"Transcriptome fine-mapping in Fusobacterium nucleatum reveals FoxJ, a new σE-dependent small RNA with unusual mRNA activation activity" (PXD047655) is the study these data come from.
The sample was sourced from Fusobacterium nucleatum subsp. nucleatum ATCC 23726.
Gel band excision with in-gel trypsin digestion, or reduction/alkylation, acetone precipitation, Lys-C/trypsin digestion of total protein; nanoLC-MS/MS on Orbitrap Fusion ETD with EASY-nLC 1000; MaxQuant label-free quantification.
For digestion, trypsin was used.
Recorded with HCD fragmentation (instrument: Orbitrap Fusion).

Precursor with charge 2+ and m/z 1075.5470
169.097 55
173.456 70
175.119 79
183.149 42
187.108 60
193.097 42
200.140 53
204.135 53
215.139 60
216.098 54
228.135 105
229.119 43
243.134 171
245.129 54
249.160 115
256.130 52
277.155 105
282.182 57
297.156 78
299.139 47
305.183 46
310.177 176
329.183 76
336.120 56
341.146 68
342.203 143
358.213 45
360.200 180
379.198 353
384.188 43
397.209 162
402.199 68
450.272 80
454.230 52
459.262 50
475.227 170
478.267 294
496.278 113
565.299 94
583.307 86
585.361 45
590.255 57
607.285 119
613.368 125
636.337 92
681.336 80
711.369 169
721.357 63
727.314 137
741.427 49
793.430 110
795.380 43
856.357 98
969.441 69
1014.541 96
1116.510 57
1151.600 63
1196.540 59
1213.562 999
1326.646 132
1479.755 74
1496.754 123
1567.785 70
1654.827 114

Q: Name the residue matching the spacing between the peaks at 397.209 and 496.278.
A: The difference is 99.069, which corresponds to valine (V), residue mass 99.068.

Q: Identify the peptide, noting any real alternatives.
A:
#1 [Gln->pyro-Glu]-QVVSVSAGLIPFLEHDDANR - 0.99

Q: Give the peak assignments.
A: 169.097 = internal-VS-H2O, 175.119 = y1, 187.108 = internal-VS, 193.097 = b2-H2O, 215.139 = internal-LE-CO, 216.098 = internal-SAG, 243.134 = internal-LE, 245.129 = internal-PF, 282.182 = a3, 310.177 = b3, 329.183 = internal-SAGL, 358.213 = internal-IPF, 360.200 = y3, 379.198 = b4-H2O, 397.209 = b4, 475.227 = y4, 478.267 = b5-H2O, 496.278 = b5, 565.299 = b6-H2O, 583.307 = b6, 590.255 = y5, 607.285 = y10++, 636.337 = b7-H2O, 711.369 = b8, 727.314 = y6, 856.357 = y7, 969.441 = y8, 1116.510 = y9, 1196.540 = y10-NH3, 1213.562 = y10, 1326.646 = y11, 1496.754 = y13, 1567.785 = y14, 1654.827 = y15

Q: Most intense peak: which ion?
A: m/z 1213.562 is y10: the last 10 residues (PFLEHDDANR), charge 1+.

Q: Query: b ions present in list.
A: b3, b4, b5, b6 and b8.

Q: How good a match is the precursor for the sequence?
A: That is an error of -0.4 ppm, since the calculated m/z is 1075.5475.

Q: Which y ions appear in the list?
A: y1, y3, y4, y5, y6, y7, y8, y9, y10, y11, y13, y14 and y15.